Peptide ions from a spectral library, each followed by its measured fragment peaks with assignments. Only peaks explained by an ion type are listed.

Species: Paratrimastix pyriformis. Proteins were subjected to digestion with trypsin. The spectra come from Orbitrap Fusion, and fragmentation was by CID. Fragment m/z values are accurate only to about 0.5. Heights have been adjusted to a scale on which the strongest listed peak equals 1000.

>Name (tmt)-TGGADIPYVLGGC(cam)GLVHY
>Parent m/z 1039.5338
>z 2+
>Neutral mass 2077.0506
mass/charge  rel. int.  label
319.16  260  y2
631.39  1000  b5
716.45  165  a6
744.37  750  b6
745.40  301  b6 M+1
949.46  885  b17^2+
975.41  214  y9
986.49  139  b8-H2O
1004.61  207  b8
1103.74  225  b9
1216.66  201  b10
1447.77  152  y13
1760.04  475  b16
1761.06  201  b16 M+1
//
Match confidence: firm

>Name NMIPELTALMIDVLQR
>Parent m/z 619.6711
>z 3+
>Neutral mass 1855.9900
mass/charge  rel. int.  label
217.97  172  a2
246.18  284  b2
303.18  689  y2
359.18  570  b3
416.15  202  y3
426.71  369  b8-H2O^2+
492.35  627  b9^2+
494.62  104  y8^2+
515.48  247  y4
530.18  237  y9^2+
558.10  366  b10^2+
580.08  546  y10^2+
630.28  1000  y5
701.29  145  y12^2+
721.64  601  b13^2+
726.36  113  y6-NH3
743.38  396  y6
750.35  813  y13^2+
778.28  210  b14^2+
806.87  556  y14^2+
852.39  127  b8-H2O
874.45  287  y7
875.42  186  y7 M+1
983.56  384  b9
984.49  152  b9 M+1
987.50  96  y8
1114.55  228  b10
//
Match confidence: firm

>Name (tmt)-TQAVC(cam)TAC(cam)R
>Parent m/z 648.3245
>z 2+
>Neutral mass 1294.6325
mass/charge  rel. int.  label
318.16  194  y2-NH3
331.26  135  b1
441.39  71  b2-H2O
459.14  171  b2
502.26  62  a3
530.32  308  b3
629.58  658  b4
639.49  1000  parent-H2O^2+
789.50  205  b5
837.43  187  y7
890.40  108  b6
961.47  248  b7
965.37  409  y8
1121.52  225  b8
//
Match confidence: firm